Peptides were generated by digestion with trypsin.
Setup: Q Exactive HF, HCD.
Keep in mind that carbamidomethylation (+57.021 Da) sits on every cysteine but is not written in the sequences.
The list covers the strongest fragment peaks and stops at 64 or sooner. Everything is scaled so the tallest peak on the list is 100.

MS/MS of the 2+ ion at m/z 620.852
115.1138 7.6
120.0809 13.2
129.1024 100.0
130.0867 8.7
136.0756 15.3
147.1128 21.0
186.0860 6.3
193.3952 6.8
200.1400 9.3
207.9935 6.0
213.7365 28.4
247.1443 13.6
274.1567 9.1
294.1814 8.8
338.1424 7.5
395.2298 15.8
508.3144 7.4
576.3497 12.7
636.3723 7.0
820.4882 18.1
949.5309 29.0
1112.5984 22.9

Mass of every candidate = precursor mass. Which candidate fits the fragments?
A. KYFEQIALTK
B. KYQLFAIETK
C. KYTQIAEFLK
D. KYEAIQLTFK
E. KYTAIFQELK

Option: D; peptide: KYEAIQLTFK. The b and y ions that match come to 3 for A, 3 for B, 3 for C, 8 for D and 3 for E.

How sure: very strong
What each peak is: {"y1-H2O+": 129.1024, "y8+": 949.5309, "y9+": 1112.5984, "y1+": 147.1128, "y7+": 820.4882, "y3+": 395.2298, "imm Y": 136.0756, "imm F": 120.0809, "b2-H2O+": 274.1567, "y2+": 294.1814, "y1-NH3+": 130.0867, "y4+": 508.3144, "y5+": 636.3723}